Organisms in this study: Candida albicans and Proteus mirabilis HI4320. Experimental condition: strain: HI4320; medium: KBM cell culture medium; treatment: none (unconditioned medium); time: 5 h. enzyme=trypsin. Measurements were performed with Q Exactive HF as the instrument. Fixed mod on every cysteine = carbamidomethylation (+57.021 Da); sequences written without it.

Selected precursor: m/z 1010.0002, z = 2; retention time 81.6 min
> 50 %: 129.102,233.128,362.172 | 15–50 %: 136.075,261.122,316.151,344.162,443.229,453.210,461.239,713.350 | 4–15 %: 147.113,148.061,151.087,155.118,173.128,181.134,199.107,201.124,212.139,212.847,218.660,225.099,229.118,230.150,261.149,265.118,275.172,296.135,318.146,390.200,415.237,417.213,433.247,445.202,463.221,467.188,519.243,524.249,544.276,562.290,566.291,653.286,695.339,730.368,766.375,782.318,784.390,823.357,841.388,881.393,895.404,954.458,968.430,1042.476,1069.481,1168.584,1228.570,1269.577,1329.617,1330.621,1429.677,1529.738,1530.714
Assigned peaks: 148.061 = y_1 +E, 261.149 = y_2 +L, 713.350 = y_6, 784.390 = y_7 +A, 1042.476 = y_9 +EE, 1228.570 = y_11 +SV, 1329.617 = y_12 +T, 1529.738 = y_14 +TV, 230.150 = b_2 +KT, 695.339 = y_6-H2O, 766.375 = y_7-H2O, 895.404 = y_8-H2O, 212.139 = b_2-H2O, 136.075 = Imm-Y, 1330.621 = y_12 iso1
ID: KTPYTVTSVEEAHSLDLE
Match probability: 0.99
Alternatives: -
Modified residues: none; Mass error: +0.7 ppm; Matched intensity: 19%; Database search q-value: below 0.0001; Protein: LysR-family transcriptional regulator (hexA, B4EZD2); Position in protein: 288-305; Observed mass: 2017.986 Da; Order taken from the database: K1-T2, P3-Y4, T5-V6, S8-V9, H13-D16